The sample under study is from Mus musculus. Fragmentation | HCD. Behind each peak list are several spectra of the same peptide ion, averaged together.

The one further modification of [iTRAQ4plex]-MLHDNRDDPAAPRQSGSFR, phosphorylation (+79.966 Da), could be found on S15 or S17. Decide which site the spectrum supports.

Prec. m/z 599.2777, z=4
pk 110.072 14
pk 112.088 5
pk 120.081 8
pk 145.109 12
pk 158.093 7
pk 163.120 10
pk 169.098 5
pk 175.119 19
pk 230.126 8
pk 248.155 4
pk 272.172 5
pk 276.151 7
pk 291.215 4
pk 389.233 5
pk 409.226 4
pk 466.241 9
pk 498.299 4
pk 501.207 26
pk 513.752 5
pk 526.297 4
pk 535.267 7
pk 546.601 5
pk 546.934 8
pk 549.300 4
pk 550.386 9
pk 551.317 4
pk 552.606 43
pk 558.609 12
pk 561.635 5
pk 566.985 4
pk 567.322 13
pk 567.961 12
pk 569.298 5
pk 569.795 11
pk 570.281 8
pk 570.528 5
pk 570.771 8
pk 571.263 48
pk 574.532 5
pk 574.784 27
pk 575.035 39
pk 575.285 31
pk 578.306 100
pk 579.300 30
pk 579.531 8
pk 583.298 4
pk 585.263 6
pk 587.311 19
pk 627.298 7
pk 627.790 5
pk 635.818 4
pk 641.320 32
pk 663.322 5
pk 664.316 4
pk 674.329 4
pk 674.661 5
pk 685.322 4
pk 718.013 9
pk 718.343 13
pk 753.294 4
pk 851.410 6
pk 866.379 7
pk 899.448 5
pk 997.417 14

The peptide is [iTRAQ4plex]-MLHDNRDDPAAPRQS[Phospho]GSFR; the site is S15. Take y3 at 409.226 and y4 at 466.241: this evidence fits S15 and not S17.

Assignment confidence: 90%
Other contenders: [iTRAQ4plex]-MLHDNRDDPAAPRQSGS[Phospho]FR (5%)
Annotation, taking the likeliest candidate: immonium H 110.07, immonium R-NH3 112.09, immonium F 120.08, cleaved tag 145.11, y1-NH3 158.09, int. PA 169.10, y1 175.12, a1 248.16, b1 276.15, b2 389.23, y3 409.23, y4 466.24, a3 498.30, int. DNRD 501.21, b7++ 513.75, b3 526.30, y5-H3PO4 535.27, b8++ 571.26, p-H3PO4++++ 574.78, p-H3PO4++++ isotope 575.04, p-H3PO4++++ 2nd isotope 575.29, y11-H3PO4++ 578.31, y15+++ 585.26, y11++ 627.30, y11++ isotope 627.79, y12-H3PO4++ 635.82, b4 641.32, y6-H3PO4 663.32, y6-H3PO4 isotope 664.32, y8-NH3 997.42